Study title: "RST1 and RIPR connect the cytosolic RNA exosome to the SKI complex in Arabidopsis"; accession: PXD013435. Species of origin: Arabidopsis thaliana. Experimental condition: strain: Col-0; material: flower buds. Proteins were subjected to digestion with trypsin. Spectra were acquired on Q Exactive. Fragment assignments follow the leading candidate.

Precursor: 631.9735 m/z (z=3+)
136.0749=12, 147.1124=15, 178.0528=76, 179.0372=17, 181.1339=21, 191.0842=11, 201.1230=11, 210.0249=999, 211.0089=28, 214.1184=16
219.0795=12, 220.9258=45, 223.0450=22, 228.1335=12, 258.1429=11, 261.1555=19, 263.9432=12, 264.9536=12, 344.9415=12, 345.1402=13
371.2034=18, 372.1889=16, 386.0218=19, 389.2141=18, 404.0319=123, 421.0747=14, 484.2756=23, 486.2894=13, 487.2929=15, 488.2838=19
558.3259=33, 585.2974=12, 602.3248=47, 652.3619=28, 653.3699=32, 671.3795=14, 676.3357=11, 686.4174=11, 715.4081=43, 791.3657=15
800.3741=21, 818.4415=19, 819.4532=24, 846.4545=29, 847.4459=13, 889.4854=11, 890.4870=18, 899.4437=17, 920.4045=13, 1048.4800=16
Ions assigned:
- 147.11: y1+ +K
- 261.16: y2+ +N
- 389.21: y3+ +Q
- 488.28: y4+ +V
- 602.32: y5+ +N
- 715.41: y6+ +I
- 846.45: y7+ +M
- 219.08: b2+ +MS
- 676.34: b6+
- 791.37: b7+ +D
- 920.40: b8+ +E
- 371.20: y3-H2O+
- 372.19: y3-NH3+
- 585.30: y5-NH3+
- 191.08: a2+
Candidate peptides:
1. MSTKEVDEQMINVQNK (45%)
2. MSTKEVDEQMLNVQNK (45%)
These differ only by I and L, which have the same mass.